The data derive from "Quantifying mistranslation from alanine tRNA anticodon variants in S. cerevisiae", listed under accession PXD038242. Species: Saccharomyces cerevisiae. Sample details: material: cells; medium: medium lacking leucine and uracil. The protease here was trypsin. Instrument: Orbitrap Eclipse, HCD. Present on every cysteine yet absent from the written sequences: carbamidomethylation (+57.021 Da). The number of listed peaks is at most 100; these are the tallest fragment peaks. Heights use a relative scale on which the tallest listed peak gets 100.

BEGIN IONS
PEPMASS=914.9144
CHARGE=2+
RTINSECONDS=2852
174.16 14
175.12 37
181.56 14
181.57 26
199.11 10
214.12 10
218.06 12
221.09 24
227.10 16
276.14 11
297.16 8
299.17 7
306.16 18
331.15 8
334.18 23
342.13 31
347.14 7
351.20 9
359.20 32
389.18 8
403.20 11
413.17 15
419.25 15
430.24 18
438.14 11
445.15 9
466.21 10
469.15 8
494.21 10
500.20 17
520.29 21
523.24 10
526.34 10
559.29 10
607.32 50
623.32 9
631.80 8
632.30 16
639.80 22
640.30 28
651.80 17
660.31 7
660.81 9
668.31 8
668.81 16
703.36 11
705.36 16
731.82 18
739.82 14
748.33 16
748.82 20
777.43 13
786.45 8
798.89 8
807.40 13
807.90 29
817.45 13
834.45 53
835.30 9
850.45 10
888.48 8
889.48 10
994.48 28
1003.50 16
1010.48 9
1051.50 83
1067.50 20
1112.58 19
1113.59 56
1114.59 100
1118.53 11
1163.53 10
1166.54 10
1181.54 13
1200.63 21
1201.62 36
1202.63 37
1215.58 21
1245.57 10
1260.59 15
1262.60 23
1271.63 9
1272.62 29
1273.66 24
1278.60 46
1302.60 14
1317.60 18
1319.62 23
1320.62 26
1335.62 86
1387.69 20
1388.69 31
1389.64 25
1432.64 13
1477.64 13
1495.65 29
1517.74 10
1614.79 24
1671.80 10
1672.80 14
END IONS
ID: YGICGP[Oxidation]NGCGK[Acetyl]STLMR, fairly high, 95%
Mods: oxidation on P6 and acetylation on K11
Chemical formula: C74H121N23O25S3
Monoisotopic mass: 1827.8066 Da
Precursor mass error: +4.2 ppm
Explained intensity: 35%
Source protein: Elongation factor 3A (YEF3, P16521)
Residues: 459-474
Assigned peaks: 1335.62 y12, 1051.50 y9, 834.45 y7, 607.32 y5, 1278.60 y11, 175.12 y1, 1495.65 y13, 994.48 y8, 221.09 b2, 334.18 b3, 639.80 y11^2+, 520.29 y4, 748.82 y13^2+ M+1, 1317.60 y12-H2O, 306.16 y2, 748.33 y13^2+, 419.25 y3, 1260.59 y11-H2O, 739.82 y13-NH3^2+, 777.43 y6, 1477.64 y13-H2O, 466.21 a4, 494.21 b4, 445.15 internal-CGP[Oxidation]N, 331.15 internal-GIC, 668.31 y12^2+